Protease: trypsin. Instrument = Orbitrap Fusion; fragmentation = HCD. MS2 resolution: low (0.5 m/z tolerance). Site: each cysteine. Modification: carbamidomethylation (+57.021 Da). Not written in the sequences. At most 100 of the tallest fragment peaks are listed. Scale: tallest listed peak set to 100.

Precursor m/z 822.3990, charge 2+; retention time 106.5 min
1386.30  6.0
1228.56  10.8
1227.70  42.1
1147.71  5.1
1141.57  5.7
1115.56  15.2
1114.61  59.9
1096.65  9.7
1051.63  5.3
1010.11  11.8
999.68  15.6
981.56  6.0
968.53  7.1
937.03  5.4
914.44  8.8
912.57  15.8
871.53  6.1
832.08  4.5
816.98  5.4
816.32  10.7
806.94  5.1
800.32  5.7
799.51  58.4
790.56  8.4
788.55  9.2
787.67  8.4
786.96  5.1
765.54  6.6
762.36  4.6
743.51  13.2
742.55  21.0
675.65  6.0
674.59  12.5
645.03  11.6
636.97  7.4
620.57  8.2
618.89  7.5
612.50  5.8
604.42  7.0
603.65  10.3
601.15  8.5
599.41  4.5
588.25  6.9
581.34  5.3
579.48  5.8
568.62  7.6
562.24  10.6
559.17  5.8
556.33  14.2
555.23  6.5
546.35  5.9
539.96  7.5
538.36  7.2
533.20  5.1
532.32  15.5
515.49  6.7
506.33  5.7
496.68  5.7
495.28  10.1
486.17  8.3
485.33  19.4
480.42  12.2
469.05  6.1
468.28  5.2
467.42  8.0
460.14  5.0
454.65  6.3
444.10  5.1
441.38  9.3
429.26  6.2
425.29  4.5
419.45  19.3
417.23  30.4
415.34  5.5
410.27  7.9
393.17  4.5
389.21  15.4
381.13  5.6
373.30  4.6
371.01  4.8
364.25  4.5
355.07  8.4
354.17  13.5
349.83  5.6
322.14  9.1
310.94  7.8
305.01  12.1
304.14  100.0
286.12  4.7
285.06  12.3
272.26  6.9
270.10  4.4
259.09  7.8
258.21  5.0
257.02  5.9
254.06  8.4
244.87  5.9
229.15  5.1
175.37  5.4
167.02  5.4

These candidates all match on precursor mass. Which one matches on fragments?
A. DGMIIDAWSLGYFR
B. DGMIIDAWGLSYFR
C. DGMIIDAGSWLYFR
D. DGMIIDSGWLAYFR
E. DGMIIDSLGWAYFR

The answer is E. Ion types: b and y; matched: 10 for A, 10 for B, 10 for C, 11 for D and 13 for E.

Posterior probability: 0.99
Assignments: 304.14 = b3, 322.14 = y2, 389.21 = a4, 417.23 = b4, 485.33 = y3, 486.17 = y3 M+1, 538.36 = y4-H2O, 556.33 = y4, 742.55 = y5, 743.51 = y5 M+1, 799.51 = y6, 800.32 = y6 M+1, 912.57 = y7, 981.56 = y8-H2O, 999.68 = y8, 1096.65 = y9-H2O, 1114.61 = y9, 1115.56 = y9 M+1, 1141.57 = b11-H2O, 1227.70 = y10, 1228.56 = y10 M+1